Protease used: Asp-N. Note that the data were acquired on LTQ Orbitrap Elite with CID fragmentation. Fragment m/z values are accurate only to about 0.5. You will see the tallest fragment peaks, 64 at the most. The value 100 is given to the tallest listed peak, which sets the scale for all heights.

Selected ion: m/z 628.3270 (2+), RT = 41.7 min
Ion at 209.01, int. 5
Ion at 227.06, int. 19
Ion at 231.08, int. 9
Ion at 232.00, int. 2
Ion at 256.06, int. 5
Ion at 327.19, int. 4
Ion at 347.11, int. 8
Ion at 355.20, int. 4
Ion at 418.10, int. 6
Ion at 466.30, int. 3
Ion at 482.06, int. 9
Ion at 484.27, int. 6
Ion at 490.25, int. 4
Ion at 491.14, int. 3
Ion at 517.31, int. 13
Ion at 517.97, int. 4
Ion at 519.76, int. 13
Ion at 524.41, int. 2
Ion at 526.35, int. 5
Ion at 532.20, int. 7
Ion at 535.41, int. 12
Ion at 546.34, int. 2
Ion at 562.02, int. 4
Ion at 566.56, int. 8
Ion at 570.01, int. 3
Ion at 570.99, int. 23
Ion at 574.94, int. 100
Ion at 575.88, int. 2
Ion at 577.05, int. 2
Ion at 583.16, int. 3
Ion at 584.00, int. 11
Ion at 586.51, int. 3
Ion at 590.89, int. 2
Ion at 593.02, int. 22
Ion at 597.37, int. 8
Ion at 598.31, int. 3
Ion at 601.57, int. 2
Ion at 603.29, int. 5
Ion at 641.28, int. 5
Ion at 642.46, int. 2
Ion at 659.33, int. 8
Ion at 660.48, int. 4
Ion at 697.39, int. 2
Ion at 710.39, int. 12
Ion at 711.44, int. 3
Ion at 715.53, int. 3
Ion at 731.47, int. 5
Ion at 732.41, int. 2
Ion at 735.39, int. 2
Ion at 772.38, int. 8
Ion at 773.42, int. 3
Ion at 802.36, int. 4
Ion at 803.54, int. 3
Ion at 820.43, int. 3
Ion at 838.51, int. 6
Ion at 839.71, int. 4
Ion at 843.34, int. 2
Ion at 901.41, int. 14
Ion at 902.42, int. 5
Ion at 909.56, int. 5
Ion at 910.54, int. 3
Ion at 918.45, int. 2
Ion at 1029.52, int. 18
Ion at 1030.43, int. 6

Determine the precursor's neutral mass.
The neutral mass is 1254.639 Da, from (m/z − 1.00728) × 2.

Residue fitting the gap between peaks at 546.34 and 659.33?
Peak-to-peak difference 112.99; matches leucine or isoleucine (L/I), residue mass 113.08.

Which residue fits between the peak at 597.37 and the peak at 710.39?
The distance between the peaks is 113.02, which fits the residue mass of leucine or isoleucine (L/I), 113.08.

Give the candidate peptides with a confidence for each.
DAC[+57.0215]AKLLEKHA 99%

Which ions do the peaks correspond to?
209.01: y2-18 | 227.06: y2 | 347.11: b3 | 355.20: y3 | 418.10: b4 | 466.30: y4-18 | 484.27: y4 | 535.41: y9^2 | 546.34: b5 | 570.99: y10^2 | 574.94: b10-18^2 | 584.00: b10^2 | 597.37: y5 | 598.31: y5 13C | 641.28: b6-18 | 642.46: b6-18 13C | 659.33: b6 | 660.48: b6 13C | 710.39: y6 | 711.44: y6 13C | 772.38: b7 | 773.42: b7 13C | 820.43: y7-18 | 838.51: y7 | 839.71: y7 13C | 901.41: b8 | 902.42: b8 13C | 909.56: y8 | 910.54: y8 13C | 1029.52: b9 | 1030.43: b9 13C

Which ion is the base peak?
You are looking at b10-18^2 at m/z 574.94, which corresponds to the first 10 residues (DACAKLLEKH), charge 2+ after loss of water.

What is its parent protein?
Glutamine synthetase (gln1, Q09179), residues 116 to 126.

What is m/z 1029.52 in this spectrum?
Assignment for m/z 1029.52: b9, i.e. the first 9 residues (DACAKLLEK), charge 1+.

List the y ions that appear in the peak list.
y2, y3, y4, y5, y6, y7, y8, y9 and y10.